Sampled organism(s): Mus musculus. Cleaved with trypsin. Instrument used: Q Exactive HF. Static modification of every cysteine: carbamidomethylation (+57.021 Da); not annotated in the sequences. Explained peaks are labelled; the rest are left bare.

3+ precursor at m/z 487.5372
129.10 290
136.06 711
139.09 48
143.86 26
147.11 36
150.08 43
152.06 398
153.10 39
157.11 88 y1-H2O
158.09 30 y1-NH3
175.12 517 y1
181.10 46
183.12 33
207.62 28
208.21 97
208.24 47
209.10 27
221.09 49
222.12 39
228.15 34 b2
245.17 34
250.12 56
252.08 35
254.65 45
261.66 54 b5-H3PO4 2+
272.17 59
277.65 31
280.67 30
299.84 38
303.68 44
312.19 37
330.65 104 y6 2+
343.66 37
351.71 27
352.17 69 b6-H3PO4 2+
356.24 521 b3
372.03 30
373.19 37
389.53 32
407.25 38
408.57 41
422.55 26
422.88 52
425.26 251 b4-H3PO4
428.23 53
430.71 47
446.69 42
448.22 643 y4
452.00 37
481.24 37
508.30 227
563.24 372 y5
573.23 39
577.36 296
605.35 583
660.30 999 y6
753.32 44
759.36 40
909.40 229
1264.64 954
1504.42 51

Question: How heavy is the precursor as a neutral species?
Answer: 1459.590 Da, the result of (m/z minus 1.00728) times 3.

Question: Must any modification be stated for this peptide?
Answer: Yes. On the peptide: phosphorylation on S4 and phosphorylation on T6.

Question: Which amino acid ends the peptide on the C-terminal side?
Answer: R = arginine.

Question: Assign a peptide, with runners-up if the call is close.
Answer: RAKS[+79.9663]PT[+79.9663]PDGSER
Estimated probability: 99%

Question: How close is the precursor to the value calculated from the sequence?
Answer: The m/z should be 487.5359 in theory, so the error is +2.7 ppm.